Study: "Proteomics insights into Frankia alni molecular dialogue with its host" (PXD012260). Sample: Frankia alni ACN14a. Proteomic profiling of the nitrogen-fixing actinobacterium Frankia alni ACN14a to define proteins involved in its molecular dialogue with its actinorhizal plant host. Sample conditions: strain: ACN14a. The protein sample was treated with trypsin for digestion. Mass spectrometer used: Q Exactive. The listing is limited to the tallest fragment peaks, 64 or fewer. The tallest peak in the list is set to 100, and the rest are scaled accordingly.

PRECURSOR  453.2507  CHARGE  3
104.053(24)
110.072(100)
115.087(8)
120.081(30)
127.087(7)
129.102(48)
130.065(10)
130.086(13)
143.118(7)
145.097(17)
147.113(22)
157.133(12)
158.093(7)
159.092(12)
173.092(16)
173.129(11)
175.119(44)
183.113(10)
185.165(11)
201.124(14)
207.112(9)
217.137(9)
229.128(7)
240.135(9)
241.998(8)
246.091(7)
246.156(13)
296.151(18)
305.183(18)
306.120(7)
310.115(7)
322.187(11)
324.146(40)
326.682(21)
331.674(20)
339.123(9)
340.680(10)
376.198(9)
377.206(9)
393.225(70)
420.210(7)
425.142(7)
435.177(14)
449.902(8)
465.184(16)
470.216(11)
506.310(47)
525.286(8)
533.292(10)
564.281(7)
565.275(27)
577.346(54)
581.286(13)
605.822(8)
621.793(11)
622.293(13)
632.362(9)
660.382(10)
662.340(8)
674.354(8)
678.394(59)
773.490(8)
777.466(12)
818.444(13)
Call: HWEKVTALFAR, firm, 99%
Molecular formula: C64H96N18O15
Precursor mass error: +0.0 ppm
Matched intensity: 59%
Cleavages seen: 8 of 10
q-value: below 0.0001
Protein: Carboxymethylenebutenolidase (FRAAL0697, Q0RST8)
Location: 234-244
Taxon: Frankia alni
Observed mass: 1356.730 Da
Residues the ladder does not order: H1-W2, E3-K4
Peak identities: 110.072 (imm(H)), 120.081 (imm(F)), 145.097 (int(TA-CO)), 158.093 (y1-NH3), 159.092 (imm(W)), 173.092 (int(TA)), 173.129 (int(VT-CO)), 175.119 (y1), 183.113 (int(VT-H2O)), 201.124 (int(VT)), 229.128 (y2-NH3), 246.156 (y2), 296.151 (a2), 324.146 (b2), 331.674 (b5-H2O(2+)), 340.680 (b5(2+)), 376.198 (y3-NH3), 393.225 (y3), 435.177 (b3-H2O), 506.310 (y4), 577.346 (y5), 581.286 (b4), 660.382 (y6-H2O), 662.340 (b5-H2O), 678.394 (y6), 777.466 (y7)
Likely also present: LDGDHWVLDGTK (3+), giving 147.113 (y1), 305.183 (y3), 420.210 (y4), 533.292 (y5), 632.362 (y6), 818.444 (y7)